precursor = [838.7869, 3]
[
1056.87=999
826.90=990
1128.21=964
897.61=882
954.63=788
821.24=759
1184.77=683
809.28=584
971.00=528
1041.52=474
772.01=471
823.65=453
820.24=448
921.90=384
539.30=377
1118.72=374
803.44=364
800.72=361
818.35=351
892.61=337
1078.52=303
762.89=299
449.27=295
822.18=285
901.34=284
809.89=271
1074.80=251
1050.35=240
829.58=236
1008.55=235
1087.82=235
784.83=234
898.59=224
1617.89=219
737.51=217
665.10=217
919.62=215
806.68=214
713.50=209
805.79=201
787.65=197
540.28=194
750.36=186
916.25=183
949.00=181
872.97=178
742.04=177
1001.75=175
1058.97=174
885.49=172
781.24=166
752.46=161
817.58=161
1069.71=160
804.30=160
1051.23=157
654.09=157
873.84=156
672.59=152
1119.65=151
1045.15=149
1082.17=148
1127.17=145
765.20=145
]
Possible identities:
1. AAVVGDTVGDPFKDTSGPSLNILIK | high
Mods: none | Elemental formula: C112H184N28O37 | Calculated mass: 2513.3377 Da | Share of listed intensity explained: 42% | Cleavages seen: 11 of 24 | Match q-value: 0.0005
Ions assigned: y8^2 at 449.27, y6 or b8 at 713.50, b15^2 at 737.51, b9-H2O at 752.46, b16-H2O^2 at 772.01, b16^2 at 781.24, y7 at 800.72, y15-H2O^2 at 806.68, b17^2 at 809.28, y16^2 at 872.97, b10 at 885.49, b19-H2O^2 or y17-H2O^2 at 892.61, y8 at 897.61, y8 iso1 at 898.59, b19^2 or y17^2 at 901.34, b20-H2O^2 at 949.00, y9 at 954.63, y19^2 at 1001.75, y10 at 1041.52, y20^2 at 1058.97, y21^2 at 1087.82, b23^2 at 1128.21, b24^2 at 1184.77, b17 at 1617.89

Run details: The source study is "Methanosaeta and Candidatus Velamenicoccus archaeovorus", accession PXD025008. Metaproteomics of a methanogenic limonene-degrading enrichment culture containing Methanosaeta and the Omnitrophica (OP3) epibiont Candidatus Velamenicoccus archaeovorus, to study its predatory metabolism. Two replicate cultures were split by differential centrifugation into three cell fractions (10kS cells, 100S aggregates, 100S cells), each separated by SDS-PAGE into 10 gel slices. Experimental condition: run type: fraction series; organism: Methanosaeta and Candidatus Velamenicoccus archaeovorus (enrichment culture); material: cells; medium: methanogenic medium with limonene as carbon source; fraction: gel slice 02. Peptides were generated by digestion with trypsin. The fragmentation method was CID, and the measurements were made on LTQ Orbitrap Velos. MS2 resolution: low (0.5 m/z tolerance).